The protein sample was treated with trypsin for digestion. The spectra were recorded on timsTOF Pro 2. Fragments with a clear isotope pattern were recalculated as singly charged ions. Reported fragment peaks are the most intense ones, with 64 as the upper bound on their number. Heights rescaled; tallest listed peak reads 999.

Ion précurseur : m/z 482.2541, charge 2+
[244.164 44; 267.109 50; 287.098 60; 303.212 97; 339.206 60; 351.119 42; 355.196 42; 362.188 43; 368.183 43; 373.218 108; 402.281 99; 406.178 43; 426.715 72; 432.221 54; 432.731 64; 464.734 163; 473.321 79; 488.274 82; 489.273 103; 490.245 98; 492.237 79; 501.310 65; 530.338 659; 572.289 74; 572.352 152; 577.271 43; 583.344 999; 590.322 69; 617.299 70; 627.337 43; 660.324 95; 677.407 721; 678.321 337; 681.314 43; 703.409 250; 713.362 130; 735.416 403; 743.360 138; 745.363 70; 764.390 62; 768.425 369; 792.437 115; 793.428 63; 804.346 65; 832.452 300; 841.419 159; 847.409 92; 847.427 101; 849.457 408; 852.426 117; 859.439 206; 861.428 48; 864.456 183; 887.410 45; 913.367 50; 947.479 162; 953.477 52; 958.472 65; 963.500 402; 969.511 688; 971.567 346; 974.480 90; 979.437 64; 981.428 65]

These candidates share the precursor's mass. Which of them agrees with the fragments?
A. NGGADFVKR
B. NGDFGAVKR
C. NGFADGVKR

Chosen: B (NGDFGAVKR). Ion types: b and y; matched: 5 for A, 9 for B and 4 for C.

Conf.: 99%
Interpreted peaks: 287.098: b3 | 303.212: y2 | 339.206: y6²⁺ | 402.281: y3 | 473.321: y4 | 530.338: y5 | 677.407: y6 | 792.437: y7 | 849.457: y8 | 963.500: precursor